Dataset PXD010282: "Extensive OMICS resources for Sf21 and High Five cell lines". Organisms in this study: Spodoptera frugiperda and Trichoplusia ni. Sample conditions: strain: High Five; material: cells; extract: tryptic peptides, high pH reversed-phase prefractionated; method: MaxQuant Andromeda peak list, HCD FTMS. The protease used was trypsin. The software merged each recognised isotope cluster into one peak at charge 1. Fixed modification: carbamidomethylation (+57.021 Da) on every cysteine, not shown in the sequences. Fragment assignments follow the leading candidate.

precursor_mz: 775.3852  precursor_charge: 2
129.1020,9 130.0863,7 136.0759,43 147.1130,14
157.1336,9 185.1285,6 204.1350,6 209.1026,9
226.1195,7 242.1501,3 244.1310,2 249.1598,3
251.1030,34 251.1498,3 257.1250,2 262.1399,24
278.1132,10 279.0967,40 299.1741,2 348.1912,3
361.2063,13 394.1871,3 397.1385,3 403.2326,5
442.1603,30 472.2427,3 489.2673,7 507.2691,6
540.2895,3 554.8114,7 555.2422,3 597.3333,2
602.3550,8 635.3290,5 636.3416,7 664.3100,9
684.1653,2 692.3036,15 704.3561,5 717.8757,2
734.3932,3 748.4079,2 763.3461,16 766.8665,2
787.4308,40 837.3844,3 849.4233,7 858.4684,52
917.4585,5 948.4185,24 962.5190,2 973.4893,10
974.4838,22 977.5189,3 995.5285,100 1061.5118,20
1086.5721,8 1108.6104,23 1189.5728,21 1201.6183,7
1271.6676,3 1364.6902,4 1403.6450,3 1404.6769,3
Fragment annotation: 147.1130 [y1] | 262.1399 [y2] | 361.2063 [y3] | 489.2673 [y4] | 602.3550 [y5] | 787.4308 [y7] | 858.4684 [y8] | 995.5285 [y9] | 1108.6104 [y10] | 554.8114 [y10++] | 1271.6676 [y11] | 636.3416 [y11++] | 717.8757 [y12++] | 279.0967 [b2] | 442.1603 [b3] | 555.2422 [b4] | 692.3036 [b5] | 763.3461 [b6] | 948.4185 [b8] | 1061.5118 [b9] | 1189.5728 [b10] | 1403.6450 [b12] | 129.1020 [y1-H2O] | 130.0863 [y1-NH3] | 244.1310 [y2-H2O] | 472.2427 [y4-NH3] | 977.5189 [y9-H2O] | 251.1030 [a2] | 664.3100 [a5] | 766.8665 [parent-NH3++] | 209.1026 [internal HA] | 242.1501 [internal QL] | 251.1498 [internal LH] | 257.1250 [internal AGQ] | 299.1741 [internal GQL] | 136.0759 [Imm-Y]
Possible sequences:
* DYYLHAGQLQVDK - 0.99
Modifications: none | Molecular formula: C70H104N18O22 | Mass error: -0.9 ppm | Protein match: Glucocorticoid-induced transcript 1 protein-like (LOC113498542, A0A7E5W1I8) | Protein positions: 100-112 | Neutral mass: 1548.756 Da | Residues whose order the peaks leave open: G7-Q8